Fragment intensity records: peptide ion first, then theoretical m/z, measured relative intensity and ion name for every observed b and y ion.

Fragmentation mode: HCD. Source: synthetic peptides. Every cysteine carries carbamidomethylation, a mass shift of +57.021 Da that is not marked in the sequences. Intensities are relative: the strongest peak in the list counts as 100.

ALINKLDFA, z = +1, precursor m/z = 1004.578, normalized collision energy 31
185.128 : 43% = b2
298.213 : 47% = b3
412.255 : 38% = b4
540.350 : 37% = b5
593.329 : 43% = y5
653.434 : 100% = b6
707.372 : 31% = y6
768.461 : 79% = b7
915.530 : 33% = b8

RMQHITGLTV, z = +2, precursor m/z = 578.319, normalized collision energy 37
110.071 : 17% = imm(H)
118.086 : 10% = y1
219.134 : 29% = y2
288.149 : 5% = b2
333.679 : 13% = b5++
384.203 : 21% = b6++
412.713 : 81% = b7++
416.207 : 22% = b3
469.255 : 4% = b8++
553.266 : 100% = b4
666.350 : 20% = b5
767.398 : 5% = b6
824.420 : 28% = b7
937.504 : 10% = b8

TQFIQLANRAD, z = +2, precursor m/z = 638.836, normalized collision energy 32
230.114 : 100% = b2
361.183 : 4% = y3
377.182 : 48% = b3
475.226 : 13% = y4
490.266 : 5% = b4
546.263 : 34% = y5
618.325 : 2% = b5
659.347 : 35% = y6
731.409 : 1% = b6
787.406 : 61% = y7
900.490 : 40% = y8
1047.558 : 66% = y9

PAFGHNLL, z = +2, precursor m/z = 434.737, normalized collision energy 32
132.102 : 7% = y1
169.097 : 22% = b2
245.186 : 5% = y2
255.627 : 29% = b5++
312.648 : 100% = b6++
316.166 : 2% = b3
369.190 : 7% = b7++
373.187 : 3% = b4
496.288 : 6% = y4
510.246 : 31% = b5
553.309 : 5% = y5
624.289 : 16% = b6
700.378 : 7% = y6
737.373 : 3% = b7
771.415 : 11% = y7

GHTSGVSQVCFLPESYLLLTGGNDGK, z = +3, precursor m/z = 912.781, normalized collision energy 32
147.113 : 7% = y1
195.088 : 10% = b2
204.134 : 22% = y2
319.161 : 16% = y3
377.678 : 4% = b8++
427.212 : 12% = b9++
433.204 : 9% = y4
440.189 : 4% = b5
490.226 : 21% = y5
507.227 : 7% = b10++
539.257 : 24% = b6
547.247 : 86% = y6
580.761 : 5% = b11++
626.289 : 9% = b7
637.303 : 4% = b12++
648.295 : 100% = y7
732.372 : 9% = y14++
750.351 : 2% = b14++
754.348 : 24% = b8
761.379 : 74% = y8
788.914 : 2% = y15++
793.867 : 2% = b15++
853.416 : 31% = b9
874.463 : 54% = y9
931.941 : 2% = b17++
987.547 : 26% = y10
1013.447 : 18% = b10
1150.610 : 9% = y11
1160.515 : 23% = b11
1237.642 : 14% = y12
1273.599 : 39% = b12
1366.685 : 4% = y13
1463.738 : 44% = y14

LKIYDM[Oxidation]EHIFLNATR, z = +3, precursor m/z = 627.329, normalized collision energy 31
175.119 : 19% = y1
242.186 : 37% = b2
276.167 : 3% = y2
347.204 : 2% = y3
355.270 : 19% = b3
461.247 : 17% = y4
486.275 : 6% = y8++
523.752 : 12% = b8++
574.331 : 21% = y5
580.294 : 2% = b9++
624.314 : 9% = y10++
653.829 : 2% = b10++
681.827 : 23% = y11++
721.399 : 61% = y6
763.359 : 67% = y12++
819.901 : 100% = y13++
834.483 : 26% = y7
971.542 : 17% = y8
1046.498 : 3% = b8
1100.585 : 9% = y9

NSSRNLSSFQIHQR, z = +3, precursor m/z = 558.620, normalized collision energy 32
175.119 : 23% = y1
202.082 : 7% = b2
220.622 : 29% = y3++
277.164 : 11% = y4++
280.133 : 5% = b5++
303.178 : 33% = y2
336.675 : 7% = b6++
341.193 : 7% = y5++
380.191 : 5% = b7++
414.727 : 20% = y6++
423.707 : 5% = b8++
440.236 : 100% = y3
445.215 : 5% = b4
458.243 : 8% = y7++
497.241 : 2% = b9++
501.759 : 8% = y8++
553.320 : 96% = y4
558.301 : 41% = y9++
561.270 : 7% = b10++
617.812 : 2% = b11++
672.342 : 20% = b6
681.379 : 70% = y5
686.342 : 7% = b12++
693.373 : 1% = y11++
736.889 : 24% = y12++
750.371 : 2% = b13++
759.374 : 24% = b7
780.406 : 25% = y13++
846.406 : 53% = b8
915.480 : 27% = y7
993.475 : 30% = b9
1002.512 : 11% = y8
1121.533 : 24% = b10
1234.617 : 10% = b11